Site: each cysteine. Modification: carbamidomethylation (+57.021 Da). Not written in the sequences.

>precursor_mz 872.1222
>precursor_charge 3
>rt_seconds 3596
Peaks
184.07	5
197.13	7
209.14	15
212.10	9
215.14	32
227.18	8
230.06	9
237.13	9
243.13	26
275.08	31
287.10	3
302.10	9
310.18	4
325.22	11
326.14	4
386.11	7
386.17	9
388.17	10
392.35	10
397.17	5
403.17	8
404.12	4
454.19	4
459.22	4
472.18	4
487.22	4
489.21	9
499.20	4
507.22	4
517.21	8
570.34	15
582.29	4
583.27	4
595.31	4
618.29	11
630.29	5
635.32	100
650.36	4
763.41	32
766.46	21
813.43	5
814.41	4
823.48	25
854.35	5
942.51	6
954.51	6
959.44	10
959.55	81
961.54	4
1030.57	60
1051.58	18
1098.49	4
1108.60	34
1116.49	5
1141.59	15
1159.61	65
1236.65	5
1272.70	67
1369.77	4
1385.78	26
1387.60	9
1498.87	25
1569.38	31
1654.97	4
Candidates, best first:
1. LECNLTNDGVLLLEAPVKPNNYK [99%]
PTMs: only the fixed ones | Explained intensity: 63% | Bonds covered: 14 of 22 | Taxon: Schistosoma mansoni | Neutral mass: 2613.345 Da
Fragment matches:
197.13 int. PV
212.10 int. PN
215.14 a2+
227.18 int. LL
243.13 b2+
275.08 int. CN
287.10 int. NDG
310.18 y2+
325.22 int. PVK
326.14 int. PNN
386.11 int. ECN-H2O
386.17 int. NDGV
388.17 int. CNL
403.17 b3+
404.12 int. ECN
489.21 a4+
499.20 b4-H2O+
517.21 b4+
618.29 y5-NH3+
630.29 b5+
635.32 y5+
650.36 int. PVKPNN
763.41 y6+
942.51 y17++
1030.57 y9+
1098.49 b10-H2O+
1116.49 b10+
1141.59 y10-H2O+
1159.61 y10+
1272.70 y11+
1385.78 y12+
1498.87 y13+
1654.97 y15+

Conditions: Sample origin: Schistosoma mansoni. Sample details: material: esophageal fragment; time: adult, 45 days after mouse infection. Digest: trypsin.